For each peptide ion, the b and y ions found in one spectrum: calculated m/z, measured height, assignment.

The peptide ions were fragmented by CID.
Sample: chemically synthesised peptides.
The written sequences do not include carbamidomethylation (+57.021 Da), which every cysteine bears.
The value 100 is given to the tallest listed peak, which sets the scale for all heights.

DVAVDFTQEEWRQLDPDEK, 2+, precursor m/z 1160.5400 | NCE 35
385.208:1 b4; 391.182:1 y3; 488.235:37 y4; 500.235:1 b5; 603.262:3 y5; 658.318:1 y10^2; 716.346:3 y6; 748.351:1 b7
802.871:2 b13^2; 837.392:2 y13^2; 844.405:4 y7; 876.410:3 b8; 910.926:9 y14^2; 916.926:4 b15^2; 965.453:2 b16^2; 968.440:4 y15^2
1000.506:8 y8; 1005.452:6 b9; 1017.974:5 y16^2; 1053.492:11 y17^2; 1087.487:6 b18^2; 1103.027:24 y18^2; 1134.495:3 b10; 1186.585:8 y9
1315.628:3 y10; 1320.574:2 b11; 1444.670:4 y11; 1476.675:7 b12; 1572.729:2 y12; 1604.734:4 b13; 1673.777:1 y13; 1717.818:13 b14
1820.845:1 y14; 1832.845:100 b15; 1929.898:2 b16; 1935.872:2 y15

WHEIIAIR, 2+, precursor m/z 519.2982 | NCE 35
175.119:2 y1; 288.203:2 y2; 293.208:1 y5^2; 324.146:66 b2; 340.182:1 b5^2; 359.240:6 y3; 426.259:44 y7^2; 432.242:1 b7^2
453.188:15 b3; 472.324:11 y4; 566.272:5 b4; 585.408:22 y5; 679.356:3 b5; 714.451:100 y6; 750.393:2 b6; 851.510:4 y7
863.477:3 b7

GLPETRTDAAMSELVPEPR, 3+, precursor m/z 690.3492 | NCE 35
201.111:1 y3^2; 249.637:1 y4^2; 268.166:1 b3; 272.172:4 y2; 299.171:1 y5^2; 378.206:1 b7^2; 397.208:1 b4; 401.214:2 y3
420.235:1 y7^2; 463.751:1 y8^2; 471.238:2 b9^2; 498.256:60 b5; 498.267:60 y4; 506.757:1 b10^2; 529.271:2 y9^2; 572.277:5 b11^2
597.336:18 y5; 600.308:4 y11^2; 615.793:6 b12^2; 654.357:8 b6; 657.822:8 y12^2; 708.345:2 y13^2; 710.420:10 y6; 736.856:28 b14^2
755.405:2 b7; 786.390:100 b15^2; 786.396:100 y14^2; 834.917:2 b16^2; 836.920:2 y15^2; 839.462:3 y7; 870.432:3 b8; 899.438:7 b17^2
901.441:2 y16^2; 926.494:6 y8; 941.469:3 b9; 949.967:2 y17^2; 1006.510:1 y18^2; 1012.506:1 b10; 1057.535:1 y9; 1143.546:2 b11
1199.609:1 y11; 1230.578:1 b12; 1314.636:1 y12; 1359.621:1 b13; 1415.683:1 y13; 1472.705:1 b14; 1571.773:1 b15; 1571.785:1 y14

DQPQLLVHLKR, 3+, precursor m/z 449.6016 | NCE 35
175.119:1 y1; 244.093:10 b2; 277.182:1 y4^2; 303.214:1 y2; 326.716:1 y5^2; 341.146:1 b3; 383.258:1 y6^2; 416.298:1 y3
439.800:1 y7^2; 466.253:1 b8^2; 469.204:1 b4; 503.830:1 y8^2; 522.795:1 b9^2; 552.356:100 y9^2; 582.288:1 b5; 616.385:1 y10^2
652.425:1 y5; 695.372:1 b6; 765.509:1 y6; 794.441:1 b7; 878.593:1 y7; 931.500:1 b8; 1044.584:1 b9

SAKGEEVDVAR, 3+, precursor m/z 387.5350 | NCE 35
144.089:1 b3^2; 159.076:4 b2; 172.600:1 b4^2; 173.116:2 y3^2; 175.119:2 y1; 230.629:14 y4^2; 237.121:1 b5^2; 246.156:28 y2
280.164:19 y5^2; 287.171:8 b3; 301.643:13 b6^2; 344.193:1 b4; 345.224:28 y3; 351.177:38 b7^2; 408.690:27 b8^2; 409.206:11 y7^2
437.717:1 y8^2; 458.225:10 b9^2; 460.251:100 y4; 473.235:3 b5; 493.743:1 b10^2; 501.764:14 y9^2; 537.283:1 y10^2; 559.320:7 y5
602.278:48 b6; 688.362:1 y6; 701.346:9 b7; 816.373:5 b8; 817.405:2 y7

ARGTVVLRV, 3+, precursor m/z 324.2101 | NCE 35
118.086:1 y1; 143.087:1 b3^2; 193.611:1 b4^2; 194.139:8 y3^2; 228.146:1 b2; 243.674:90 y4^2; 274.187:7 y2; 285.167:2 b3
292.679:88 b6^2; 293.208:88 y5^2; 343.732:1 y6^2; 349.221:6 b7^2; 372.242:1 y7^2; 386.215:5 b4; 387.271:100 y3; 427.272:8 b8^2
450.293:1 y8^2; 485.283:55 b5; 486.340:58 y4; 584.352:4 b6; 585.408:1 y5

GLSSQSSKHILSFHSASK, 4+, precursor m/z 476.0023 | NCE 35
147.113:1 y1; 153.095:1 y3^2; 171.113:3 b2; 177.096:1 y5^3; 196.611:1 y4^2; 226.119:1 y6^3; 234.145:1 y2; 255.129:1 y7^3
258.145:1 b3; 265.140:1 y5^2; 305.182:1 y3; 330.519:1 y9^3; 342.517:1 b10^3; 345.177:1 b4; 376.205:2 y10^3; 380.212:1 b11^3
382.190:1 y7^2; 388.201:1 b8^2; 392.214:3 y4; 409.223:1 b12^3; 438.732:4 y8^2; 456.730:6 b9^2; 458.245:2 b13^3; 495.274:2 y9^2
519.611:2 y14^3; 529.273:1 y5; 532.943:1 b15^3; 556.622:1 b16^3; 560.267:2 b6; 563.804:1 y10^2; 577.632:100 y16^3; 585.632:1 b17^3
613.330:1 b12^2; 627.851:1 y11^2; 647.299:1 b7; 671.367:1 y12^2; 676.341:1 y6; 686.865:1 b13^2; 714.883:2 y13^2; 755.394:1 b14^2
763.373:2 y7; 775.394:1 b8; 778.913:1 y14^2; 822.429:1 y15^2; 834.429:1 b16^2; 865.945:1 y16^2; 876.457:1 y8; 912.453:1 b9
922.487:1 y17^2; 989.541:1 y9; 1025.537:1 b10; 1126.600:1 y10; 1254.695:1 y11

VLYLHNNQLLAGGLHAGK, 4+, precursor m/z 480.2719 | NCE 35
147.113:2 y1; 204.134:3 y2; 206.619:2 y4^2; 213.160:54 b2; 213.791:9 y7^3; 237.470:1 y8^3; 263.161:1 y5^2; 275.164:6 y9^3
275.171:6 y3; 291.672:3 y6^2; 312.859:3 y10^3; 313.687:3 b5^2; 320.182:15 y7^2; 355.545:30 y11^3; 355.701:30 y8^2; 370.708:3 b6^2
376.223:7 b3; 393.560:5 y12^3; 412.230:100 y4; 412.243:100 y9^2; 427.730:29 b7^2; 468.785:45 y10^2; 489.307:2 b4; 491.759:36 b8^2
514.955:63 y15^3; 525.314:4 y5; 532.814:6 y11^2; 548.301:41 b9^2; 548.639:41 b15^3; 572.318:4 b16^3; 582.336:13 y6; 589.836:9 y12^2
591.325:4 b17^3; 604.843:10 b10^2; 626.366:9 b5; 639.357:29 y7; 640.362:26 b11^2; 646.857:11 y13^2; 697.383:2 b13^2; 710.394:29 y8
715.387:14 y14^2; 740.409:1 b6; 753.925:1 b14^2; 822.454:1 b15^2; 823.478:9 y9; 853.460:1 y16^2; 854.452:2 b7; 857.973:1 b16^2
886.484:1 b17^2; 936.562:1 y10; 982.510:3 b8; 1095.595:1 b9; 1208.679:1 b10